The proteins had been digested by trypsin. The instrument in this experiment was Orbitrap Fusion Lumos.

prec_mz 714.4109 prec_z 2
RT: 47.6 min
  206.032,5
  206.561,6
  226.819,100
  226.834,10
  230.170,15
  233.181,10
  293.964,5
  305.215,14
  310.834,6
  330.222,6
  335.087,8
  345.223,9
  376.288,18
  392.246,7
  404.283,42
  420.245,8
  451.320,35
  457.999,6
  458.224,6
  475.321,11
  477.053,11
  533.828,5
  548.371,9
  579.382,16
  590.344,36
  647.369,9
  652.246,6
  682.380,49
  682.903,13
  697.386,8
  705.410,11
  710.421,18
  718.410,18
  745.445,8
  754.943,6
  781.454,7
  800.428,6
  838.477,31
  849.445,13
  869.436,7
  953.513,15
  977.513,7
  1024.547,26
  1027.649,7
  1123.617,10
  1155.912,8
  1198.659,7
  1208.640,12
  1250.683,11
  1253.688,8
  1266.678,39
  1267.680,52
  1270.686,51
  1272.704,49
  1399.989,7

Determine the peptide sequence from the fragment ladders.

The neutral mass is 1426.807 Da for the 2+ precursor at m/z 714.4109.

y ions in order from the C-terminus, measured from water plus a proton (19.018):
y1 451.320: +432.302 = K(+304.21)
y2 579.382: +128.062 = Q
y3 710.421: +131.039 = M
y4 781.454: +71.033 = A
y5 838.477: +57.023 = G
y6 953.513: +115.036 = D
y7 1024.547: +71.034 = A
Final y -> MH+: 403.27 = V with the terminal +304.21

b-ion ladder, read starting at the N-terminus, from a single proton (1.007):
b1 404.283: +403.276 = V with the terminal +304.21
b2 475.321: +71.038 = A
b3 590.344: +115.023 = D
b4 647.369: +57.025 = G
b5 718.410: +71.041 = A
b6 849.445: +131.035 = M
b7 977.513: +128.068 = Q
Subtracting water and the last b ion from MH+: 432.29 = K(+304.21)

[TMTpro]-VADGAMQK[TMTpro] matches; calculated mass 1426.810 Da.

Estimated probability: 0.99
Assigned peaks: cleaved tag = 305.215; a1 = 376.288; b1 = 404.283; y1 = 451.320; b2 = 475.321; y2 = 579.382; b3 = 590.344; b4 = 647.369; precursor-H2O^2+ = 705.410; y3 = 710.421; b5 = 718.410; y4 = 781.454; y5 = 838.477; b6 = 849.445; y6 = 953.513; b7 = 977.513; y7 = 1024.547